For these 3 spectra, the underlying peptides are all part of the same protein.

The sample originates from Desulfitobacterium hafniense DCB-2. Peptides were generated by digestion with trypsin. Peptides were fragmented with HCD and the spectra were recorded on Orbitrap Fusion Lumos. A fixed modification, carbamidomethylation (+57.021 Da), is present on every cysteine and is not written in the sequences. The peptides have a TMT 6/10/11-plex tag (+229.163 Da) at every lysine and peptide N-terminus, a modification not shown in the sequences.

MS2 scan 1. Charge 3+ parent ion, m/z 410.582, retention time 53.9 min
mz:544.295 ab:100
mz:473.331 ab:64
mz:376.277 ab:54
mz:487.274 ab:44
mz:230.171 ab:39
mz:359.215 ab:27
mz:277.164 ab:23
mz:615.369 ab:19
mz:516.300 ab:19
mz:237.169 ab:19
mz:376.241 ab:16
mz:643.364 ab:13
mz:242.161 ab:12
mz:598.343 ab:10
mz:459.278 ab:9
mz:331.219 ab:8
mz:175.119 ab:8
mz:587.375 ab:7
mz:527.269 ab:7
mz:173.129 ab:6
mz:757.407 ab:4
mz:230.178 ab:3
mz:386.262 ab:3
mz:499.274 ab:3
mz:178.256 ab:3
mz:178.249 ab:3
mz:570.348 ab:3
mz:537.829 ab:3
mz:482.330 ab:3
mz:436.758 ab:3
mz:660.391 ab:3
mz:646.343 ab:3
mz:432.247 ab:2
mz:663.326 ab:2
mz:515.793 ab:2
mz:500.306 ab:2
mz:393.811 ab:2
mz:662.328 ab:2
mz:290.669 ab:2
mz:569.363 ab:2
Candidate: EQGVNPK, 99%
Fragment ions: y1 376.28, y2 473.33, y2 2+ 237.17, y3 587.38, b1 359.22, b2 487.27, b3 544.30, b4 643.36, b5 757.41, y3-H2O 569.36, y3-NH3 570.35, b3-NH3 527.27, a1 331.22, a2 459.28, a3 516.30, precursor 2+ 615.37, cleaved tag 230.17

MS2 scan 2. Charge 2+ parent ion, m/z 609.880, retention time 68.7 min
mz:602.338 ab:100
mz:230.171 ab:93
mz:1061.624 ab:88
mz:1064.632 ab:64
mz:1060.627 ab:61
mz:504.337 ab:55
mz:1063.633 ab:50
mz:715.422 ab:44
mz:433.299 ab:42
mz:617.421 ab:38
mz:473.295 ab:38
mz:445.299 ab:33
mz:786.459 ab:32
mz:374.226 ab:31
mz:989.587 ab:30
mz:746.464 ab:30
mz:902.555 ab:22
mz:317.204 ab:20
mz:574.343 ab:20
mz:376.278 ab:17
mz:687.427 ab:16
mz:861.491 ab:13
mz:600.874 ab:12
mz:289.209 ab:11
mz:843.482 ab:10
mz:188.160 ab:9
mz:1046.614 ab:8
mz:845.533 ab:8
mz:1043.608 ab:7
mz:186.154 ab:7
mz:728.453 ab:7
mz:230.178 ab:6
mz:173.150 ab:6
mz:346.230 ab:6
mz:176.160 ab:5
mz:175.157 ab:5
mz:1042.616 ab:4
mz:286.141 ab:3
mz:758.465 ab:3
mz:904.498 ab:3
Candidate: SGVEIAGK, 99%
Fragment ions: y1 376.28, y2 433.30, y3 504.34, y4 617.42, y5 746.46, y6 845.53, y7 902.56, b1 317.20, b2 374.23, b3 473.30, b4 602.34, b5 715.42, b6 786.46, b7 843.48, y5-H2O 728.45, a1 289.21, a2 346.23, a3 445.30, a4 574.34, a5 687.43, a6 758.47, precursor-H2O 2+ 600.87, internal GVE 286.14, cleaved tag 230.17

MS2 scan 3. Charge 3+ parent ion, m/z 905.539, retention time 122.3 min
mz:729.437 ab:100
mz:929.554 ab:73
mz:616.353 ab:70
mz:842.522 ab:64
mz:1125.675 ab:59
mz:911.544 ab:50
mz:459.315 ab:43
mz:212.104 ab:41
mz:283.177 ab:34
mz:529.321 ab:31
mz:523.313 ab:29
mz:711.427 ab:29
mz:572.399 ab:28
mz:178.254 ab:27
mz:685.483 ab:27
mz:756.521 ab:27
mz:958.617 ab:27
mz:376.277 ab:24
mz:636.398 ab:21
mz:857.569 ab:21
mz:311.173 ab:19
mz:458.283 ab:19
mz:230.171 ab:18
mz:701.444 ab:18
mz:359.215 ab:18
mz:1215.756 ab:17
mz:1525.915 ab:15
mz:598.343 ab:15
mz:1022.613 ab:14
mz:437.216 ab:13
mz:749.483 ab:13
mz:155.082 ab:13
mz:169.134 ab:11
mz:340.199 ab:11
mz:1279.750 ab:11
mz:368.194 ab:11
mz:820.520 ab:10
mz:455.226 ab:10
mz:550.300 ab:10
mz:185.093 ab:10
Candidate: EVASLISPVPGGVGSLTTALIM(ox)K, 99%
Fragment ions: y1 376.28, y2 523.31, y3 636.40, y4 749.48, y5 820.52, y7 1022.61, b1 359.22, b2 458.28, b3 529.32, b4 616.35, b5 729.44, b6 842.52, b7 929.55, b9 1125.68, b11 1279.75, y2-CH4SO 459.32, y3-CH4SO 572.40, y4-CH4SO 685.48, y5-CH4SO 756.52, y6-CH4SO 857.57, y7-CH4SO 958.62, y10-CH4SO 1215.76, y14-CH4SO 1525.92, b4-H2O 598.34, b5-H2O 711.43, b7-H2O 911.54, a5 701.44, internal PG 155.08, internal SP 185.09, internal PGG 212.10, internal VPGG 311.17, internal PGGVG 368.19, internal PGGVGS 455.23, cleaved tag 230.17

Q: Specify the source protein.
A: Bifunctional protein FolD 2 (folD2, Q24UZ7).

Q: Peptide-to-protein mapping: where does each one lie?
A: EQGVNPK (27-33), SGVEIAGK (151-158), EVASLISPVPGGVGSLTTALIMK (248-270).

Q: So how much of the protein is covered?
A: Coverage 13% (38/284 residues).